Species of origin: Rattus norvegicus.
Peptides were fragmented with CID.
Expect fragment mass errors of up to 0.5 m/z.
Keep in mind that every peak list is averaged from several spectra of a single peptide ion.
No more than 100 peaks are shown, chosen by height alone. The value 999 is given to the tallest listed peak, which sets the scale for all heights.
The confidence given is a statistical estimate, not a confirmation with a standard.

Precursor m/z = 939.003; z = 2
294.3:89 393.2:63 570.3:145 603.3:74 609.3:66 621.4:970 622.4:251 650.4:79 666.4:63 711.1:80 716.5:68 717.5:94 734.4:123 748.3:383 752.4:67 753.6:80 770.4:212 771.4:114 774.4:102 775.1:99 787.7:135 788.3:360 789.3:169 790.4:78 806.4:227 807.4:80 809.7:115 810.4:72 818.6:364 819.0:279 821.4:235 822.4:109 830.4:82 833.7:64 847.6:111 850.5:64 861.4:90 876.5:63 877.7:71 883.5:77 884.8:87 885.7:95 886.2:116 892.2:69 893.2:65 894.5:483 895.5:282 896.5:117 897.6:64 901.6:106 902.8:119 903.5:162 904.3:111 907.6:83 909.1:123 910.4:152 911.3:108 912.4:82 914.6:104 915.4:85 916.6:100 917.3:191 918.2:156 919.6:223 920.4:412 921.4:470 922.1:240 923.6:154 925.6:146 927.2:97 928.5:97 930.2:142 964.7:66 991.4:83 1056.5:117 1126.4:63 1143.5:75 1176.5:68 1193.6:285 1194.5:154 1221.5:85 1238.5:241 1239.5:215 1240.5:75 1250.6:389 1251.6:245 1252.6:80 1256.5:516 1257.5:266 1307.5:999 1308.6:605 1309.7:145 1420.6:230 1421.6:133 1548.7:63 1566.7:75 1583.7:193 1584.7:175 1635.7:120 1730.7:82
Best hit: IQSQIGGPFQSLPMVFK
Reliability: 99%
Modifications: none
Monoisotopic mass: 1875.9917 Da
Intensity explained: 51%
Backbone bonds with an ion: 13 of 16
From protein: Mitochondrial nicotinamide adenine dinucleotide transporter SLC25A51 (Slc25a51, Q52KK3)
Taxon: Rattus norvegicus
Fragment matches: y12 = 1307.5 | y5 = 621.4 | y12 M+1 = 1308.6 | b12 = 1256.5 | y11 = 1250.6 | y15 2+ = 818.6 | y10 = 1193.6 | b12 M+1 = 1257.5 | y5 M+1 = 622.4 | y11 M+1 = 1251.6 | b12-H2O = 1238.5 | y7 = 821.4 | y13 = 1420.6 | b12-H2O M+1 = 1239.5 | b15 = 1583.7 | b15 M+1 = 1584.7 | y10 M+1 = 1194.5 | b9-H2O = 910.4 | b5 = 570.3 | prec-H2O 2+ = 930.2 | y13 M+1 = 1421.6 | y6 = 734.4 | y15 = 1635.7 | b10 = 1056.5 | y7 M+1 = 822.4 | b9-H2O M+1 = 911.3 | y14 2+ = 775.1 | b9 = 928.5 | y2 = 294.3 | b16 = 1730.7 | y13 2+ = 711.1 | b15-NH3 = 1566.7 | b11 = 1143.5 | y5-H2O = 603.3 | y6-H2O = 716.5 | y10-NH3 = 1176.5 | b6-H2O = 609.3 | b11-NH3 = 1126.4 | y3 = 393.2 | b7-H2O = 666.4 | y14 = 1548.7